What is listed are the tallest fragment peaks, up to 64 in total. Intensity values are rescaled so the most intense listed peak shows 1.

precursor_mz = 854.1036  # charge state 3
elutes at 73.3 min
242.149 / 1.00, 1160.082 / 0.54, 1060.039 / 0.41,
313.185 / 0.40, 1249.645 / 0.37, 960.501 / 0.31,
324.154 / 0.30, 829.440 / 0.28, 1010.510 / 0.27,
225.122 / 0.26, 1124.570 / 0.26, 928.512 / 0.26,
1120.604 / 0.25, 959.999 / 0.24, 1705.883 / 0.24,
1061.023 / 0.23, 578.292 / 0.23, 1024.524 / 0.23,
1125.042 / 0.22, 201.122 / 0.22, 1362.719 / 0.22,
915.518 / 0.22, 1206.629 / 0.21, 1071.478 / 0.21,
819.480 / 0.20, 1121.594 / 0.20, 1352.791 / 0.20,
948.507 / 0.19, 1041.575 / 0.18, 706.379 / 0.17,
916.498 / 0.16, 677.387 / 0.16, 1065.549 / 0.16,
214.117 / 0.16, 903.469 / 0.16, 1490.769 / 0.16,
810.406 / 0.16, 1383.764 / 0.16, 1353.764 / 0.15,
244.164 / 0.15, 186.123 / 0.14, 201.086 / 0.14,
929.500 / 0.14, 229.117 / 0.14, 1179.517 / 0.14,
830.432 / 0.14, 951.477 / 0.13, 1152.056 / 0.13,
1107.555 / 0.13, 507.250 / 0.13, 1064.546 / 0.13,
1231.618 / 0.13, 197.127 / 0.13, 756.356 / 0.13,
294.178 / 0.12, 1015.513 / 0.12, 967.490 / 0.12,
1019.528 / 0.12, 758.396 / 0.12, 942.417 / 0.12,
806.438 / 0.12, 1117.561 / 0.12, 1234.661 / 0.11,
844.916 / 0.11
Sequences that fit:
1. LQAEAENVSQQLETAELKASAAMK (confident)
Elemental formula: C107H182N30O40S | Calculated monoisotopic mass: 2559.2850 Da | Mass error: +1.5 ppm | Backbone bonds with an ion: 16 of 23 | Residues whose order the peaks leave open: L1-Q2, S9-Q10, T14-A15, S20-K24
Labelled peaks:
ion	m/z
internal NV-28	186.123
internal AE	201.086
internal NV	214.117
b2-17	225.122
b2	242.149
b3	313.185
y5	507.250
y6	578.292
y7	706.379
b7	756.356
y8	819.480
y16-17^2	844.916
y9	948.507
y18-17^2	951.477
y18^2	959.999
y18^2 isotope	960.501
y19-18^2	1015.513
y19^2	1024.524
y20^2	1060.039
y11	1120.604
y21^2	1124.570
y22^2	1160.082
y12-18	1231.618
y12	1249.645
y13	1362.719
y14	1490.769
y16	1705.883

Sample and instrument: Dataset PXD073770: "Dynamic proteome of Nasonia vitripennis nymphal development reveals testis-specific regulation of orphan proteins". The sample analysed here came from Nasonia vitripennis. Protease for the digest: trypsin. Mass spectrometer used: Q Exactive HF.